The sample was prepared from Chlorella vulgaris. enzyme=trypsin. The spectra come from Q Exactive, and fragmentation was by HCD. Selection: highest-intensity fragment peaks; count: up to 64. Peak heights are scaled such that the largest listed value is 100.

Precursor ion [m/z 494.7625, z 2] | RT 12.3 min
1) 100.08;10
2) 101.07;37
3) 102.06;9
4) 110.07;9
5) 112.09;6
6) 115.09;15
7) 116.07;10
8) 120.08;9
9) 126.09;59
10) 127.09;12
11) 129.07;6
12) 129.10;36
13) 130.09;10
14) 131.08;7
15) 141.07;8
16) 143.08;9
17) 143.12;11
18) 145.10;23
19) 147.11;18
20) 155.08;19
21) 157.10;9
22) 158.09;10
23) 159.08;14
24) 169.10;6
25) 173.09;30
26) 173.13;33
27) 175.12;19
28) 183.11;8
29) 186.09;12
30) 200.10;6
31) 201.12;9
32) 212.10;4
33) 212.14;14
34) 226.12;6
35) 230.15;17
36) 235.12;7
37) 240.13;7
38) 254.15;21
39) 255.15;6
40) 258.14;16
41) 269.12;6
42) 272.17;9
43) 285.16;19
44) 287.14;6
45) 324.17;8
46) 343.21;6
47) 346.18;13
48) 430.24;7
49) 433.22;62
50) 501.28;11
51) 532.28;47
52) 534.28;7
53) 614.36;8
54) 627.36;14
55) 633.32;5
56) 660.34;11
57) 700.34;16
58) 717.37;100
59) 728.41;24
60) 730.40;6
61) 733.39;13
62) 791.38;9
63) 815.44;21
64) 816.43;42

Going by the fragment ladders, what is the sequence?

Precursor m/z = 494.7625, charge = 2+, neutral mass = 987.510 Da.

y series, reading in from the C-terminus, initial value water plus a proton (19.018):
y1 175.12: +156.10 = R
y? 346.18: +171.06 = a gap consistent with G + N
y? 433.22: +87.04 = S
y? 532.28: +99.06 = V
y? 660.34: +128.06 = Q
y? 717.37: +57.03 = G
y? 816.43: +99.06 = V
Last y ion to MH+: 172.09 = a gap consistent with A + T

Sequence with mass gaps: [172.09 Da]VGQVS[171.06 Da]R.

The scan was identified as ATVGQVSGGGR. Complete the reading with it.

Gap 172.09 -> AT (172.085)
Gap 171.06 -> GGG (171.064)
Its calculated mass is 987.510 Da, and the precursor gives 987.510.

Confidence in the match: 99%
Matched peaks: 175.12 (y1), 346.18 (y4), 433.22 (y5), 532.28 (y6), 660.34 (y7), 717.37 (y8), 816.43 (y9), 173.09 (b2), 158.09 (y1-NH3), 700.34 (y8-NH3), 155.08 (b2-H2O), 254.15 (b3-H2O), 145.10 (a2), 240.13 (internal TVG-H2O), 258.14 (internal TVG), 285.16 (internal VGQ), 101.07 (Imm-Q), 112.09 (Imm-R-NH3)